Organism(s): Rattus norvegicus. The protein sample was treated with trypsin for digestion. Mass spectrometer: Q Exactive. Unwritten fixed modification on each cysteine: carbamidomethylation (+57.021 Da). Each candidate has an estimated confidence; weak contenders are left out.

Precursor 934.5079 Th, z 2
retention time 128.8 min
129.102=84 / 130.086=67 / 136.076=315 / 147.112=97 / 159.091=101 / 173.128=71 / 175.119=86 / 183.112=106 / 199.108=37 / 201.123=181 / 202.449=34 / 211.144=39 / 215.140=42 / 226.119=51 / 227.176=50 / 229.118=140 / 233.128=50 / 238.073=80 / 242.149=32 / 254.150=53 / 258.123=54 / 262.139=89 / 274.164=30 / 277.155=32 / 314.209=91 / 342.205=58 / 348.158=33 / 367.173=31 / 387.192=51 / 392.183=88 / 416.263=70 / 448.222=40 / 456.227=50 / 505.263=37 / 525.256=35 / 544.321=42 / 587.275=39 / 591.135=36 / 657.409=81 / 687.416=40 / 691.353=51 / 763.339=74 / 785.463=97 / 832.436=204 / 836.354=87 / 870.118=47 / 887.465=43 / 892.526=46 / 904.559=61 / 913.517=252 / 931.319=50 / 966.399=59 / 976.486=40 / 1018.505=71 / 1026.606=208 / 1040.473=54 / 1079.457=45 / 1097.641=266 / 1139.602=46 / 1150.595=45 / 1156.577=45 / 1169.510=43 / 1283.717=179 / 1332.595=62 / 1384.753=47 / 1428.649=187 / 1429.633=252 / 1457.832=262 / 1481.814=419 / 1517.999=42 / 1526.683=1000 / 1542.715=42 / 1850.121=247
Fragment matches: 175.119 [y1], 416.263 [y3], 544.321 [y4], 657.409 [y5], 785.463 [y6], 913.517 [y7], 1026.606 [y8], 1097.641 [y9], 1283.717 [y10], 1384.753 [y11], 1481.814 [y12], 387.192 [b4], 254.150 [b3-H2O], 456.227 [int. PTWA], 159.091 [imm W]
Best match: GTLDPTWALQQLQQLR - very strong
Modifications: none | Calculated mass: 1866.9952 Da | Mass error: +3.2 ppm | Matched intensity: 27% | Bond coverage: 11 of 15 | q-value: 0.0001 | Observed mass: 1867.001 Da | Order not shown by the fragments: G1-D4, Q14-L15